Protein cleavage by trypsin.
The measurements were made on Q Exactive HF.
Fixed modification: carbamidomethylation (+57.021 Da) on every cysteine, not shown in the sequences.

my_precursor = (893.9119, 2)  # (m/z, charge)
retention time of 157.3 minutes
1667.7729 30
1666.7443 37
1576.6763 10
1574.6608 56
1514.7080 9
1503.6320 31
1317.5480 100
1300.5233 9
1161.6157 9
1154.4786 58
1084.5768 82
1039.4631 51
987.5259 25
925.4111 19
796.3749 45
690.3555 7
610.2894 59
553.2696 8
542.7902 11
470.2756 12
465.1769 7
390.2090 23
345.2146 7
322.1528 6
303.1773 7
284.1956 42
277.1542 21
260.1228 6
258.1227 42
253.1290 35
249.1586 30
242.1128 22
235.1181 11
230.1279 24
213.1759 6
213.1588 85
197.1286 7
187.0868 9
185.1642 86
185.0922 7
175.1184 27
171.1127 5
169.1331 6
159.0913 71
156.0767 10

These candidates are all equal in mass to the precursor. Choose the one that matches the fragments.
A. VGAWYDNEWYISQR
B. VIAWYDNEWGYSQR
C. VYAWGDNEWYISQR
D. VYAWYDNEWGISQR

VIAWYDNEWGYSQR, listed as B. Counting the matched b and y ions gives 3 for A, 15 for B, 3 for C and 3 for D.

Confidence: near certain
Fragment assignments: 1317.5480 is y(10) | 185.1642 is a(2) | 213.1588 is b(2) | 159.0913 is imm(W) | 610.2894 is y(5) | 1154.4786 is y(9) | 1574.6608 is y(12) | 1039.4631 is y(8) | 796.3749 is y(6) | 258.1227 is AW internal | 284.1956 is b(3) | 1503.6320 is y(11) | 175.1184 is y(1) | 230.1279 is AW-28 internal | 390.2090 is y(3) | 925.4111 is y(7) | 470.2756 is b(4) | 1300.5233 is y(10)-17 | 553.2696 is y(4) | 303.1773 is y(2) | 465.1769 is WYD internal